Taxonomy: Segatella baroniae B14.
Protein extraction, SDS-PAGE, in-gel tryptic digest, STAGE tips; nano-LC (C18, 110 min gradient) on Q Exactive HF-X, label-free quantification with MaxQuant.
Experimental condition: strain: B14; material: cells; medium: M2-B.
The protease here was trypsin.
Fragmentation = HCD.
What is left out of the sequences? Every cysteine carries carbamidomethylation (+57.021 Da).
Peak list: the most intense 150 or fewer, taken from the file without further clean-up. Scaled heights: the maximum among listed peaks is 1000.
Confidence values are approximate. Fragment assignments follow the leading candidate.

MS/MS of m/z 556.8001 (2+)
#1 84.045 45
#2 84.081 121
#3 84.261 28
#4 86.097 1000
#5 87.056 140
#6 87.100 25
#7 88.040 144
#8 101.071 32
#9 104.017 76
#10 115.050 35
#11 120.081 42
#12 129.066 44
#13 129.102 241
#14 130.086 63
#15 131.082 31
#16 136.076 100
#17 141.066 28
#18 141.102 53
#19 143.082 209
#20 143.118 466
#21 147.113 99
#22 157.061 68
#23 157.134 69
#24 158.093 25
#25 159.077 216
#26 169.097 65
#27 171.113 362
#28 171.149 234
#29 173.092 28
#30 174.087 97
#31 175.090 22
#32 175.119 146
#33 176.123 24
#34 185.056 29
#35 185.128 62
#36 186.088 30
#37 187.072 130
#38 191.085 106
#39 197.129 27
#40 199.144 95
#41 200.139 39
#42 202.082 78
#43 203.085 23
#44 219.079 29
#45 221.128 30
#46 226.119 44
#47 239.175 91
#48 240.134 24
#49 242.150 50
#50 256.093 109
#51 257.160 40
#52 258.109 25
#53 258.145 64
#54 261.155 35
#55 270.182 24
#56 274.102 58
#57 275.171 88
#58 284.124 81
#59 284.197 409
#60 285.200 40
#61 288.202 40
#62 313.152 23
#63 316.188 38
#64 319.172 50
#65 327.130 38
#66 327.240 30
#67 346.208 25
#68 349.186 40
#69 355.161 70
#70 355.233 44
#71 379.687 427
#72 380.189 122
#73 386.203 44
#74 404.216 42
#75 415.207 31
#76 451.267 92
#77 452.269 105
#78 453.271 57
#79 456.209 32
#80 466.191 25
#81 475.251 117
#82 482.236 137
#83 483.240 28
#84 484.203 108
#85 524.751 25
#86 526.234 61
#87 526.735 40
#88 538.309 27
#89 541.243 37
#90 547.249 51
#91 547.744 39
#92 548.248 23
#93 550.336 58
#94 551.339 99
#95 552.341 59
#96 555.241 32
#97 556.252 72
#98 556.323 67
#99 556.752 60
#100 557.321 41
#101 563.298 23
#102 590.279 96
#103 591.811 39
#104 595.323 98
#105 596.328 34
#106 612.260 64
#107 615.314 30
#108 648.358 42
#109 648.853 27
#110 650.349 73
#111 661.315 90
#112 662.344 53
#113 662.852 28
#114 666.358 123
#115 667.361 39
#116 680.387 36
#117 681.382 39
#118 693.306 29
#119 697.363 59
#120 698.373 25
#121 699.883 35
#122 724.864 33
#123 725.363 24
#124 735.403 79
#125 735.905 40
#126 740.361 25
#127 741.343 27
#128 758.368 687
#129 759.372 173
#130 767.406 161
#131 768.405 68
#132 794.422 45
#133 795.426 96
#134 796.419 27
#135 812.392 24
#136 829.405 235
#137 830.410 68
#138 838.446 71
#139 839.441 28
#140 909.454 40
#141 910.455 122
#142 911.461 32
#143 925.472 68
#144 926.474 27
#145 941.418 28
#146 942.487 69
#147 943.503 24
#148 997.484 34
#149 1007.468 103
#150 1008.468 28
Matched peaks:
- y1, 147.113
- y2, 275.171
- y3, 404.216
- y4, 475.251
- y5, 590.279
- y6, 661.315
- y7, 758.368
- y7^2, 379.687
- y8, 829.405
- y8^2, 415.207
- y9, 942.487
- b2, 171.113
- b3, 284.197
- b4, 355.233
- y1-H2O, 129.102
- y1-NH3, 130.086
- y2-H2O, 257.160
- y2-NH3, 258.145
- y3-H2O, 386.203
- y7-H2O, 740.361
- y7-NH3, 741.343
- y9-NH3, 925.472
- a2, 143.118
- a4, 327.240
- AP-CO internal, 141.102
- IA-CO internal, 157.134
- AP internal, 169.097
- IA internal, 185.128
- APA internal, 240.134
- EQ internal, 258.109
- PAD internal, 284.124
- APAD internal, 355.161
- PADAE internal, 484.203
- PADAEQ internal, 612.260
- immonium E-H2O, 84.045
- immonium K-NH3, 84.081
- immonium L/I, 86.097
- immonium D, 88.040
- immonium Q, 101.071
- immonium L/I isotope, 87.100
- b3 isotope, 285.200
- y7^2 isotope, 380.189
- y7 isotope, 759.372
- y8 isotope, 830.410
- y9-NH3 isotope, 926.474
Hits:
1. GIIAPADAEQK - 0.99
Modified residues: none
Chemical formula: C48H81N13O17
Calculated monoisotopic mass: 1111.5873 Da
Error: -1.5 ppm
Taxon: Segatella baroniae
Precursor neutral mass: 1111.586 Da
Order taken from the database: G1-I2
Another precursor seems to contribute: DASATAIYGSR [z=2] - y1 175.119, b2 187.072, b3 274.102, y3 319.172, y4 482.236, y5 595.323, y6 666.358, y7 767.406, y8 838.446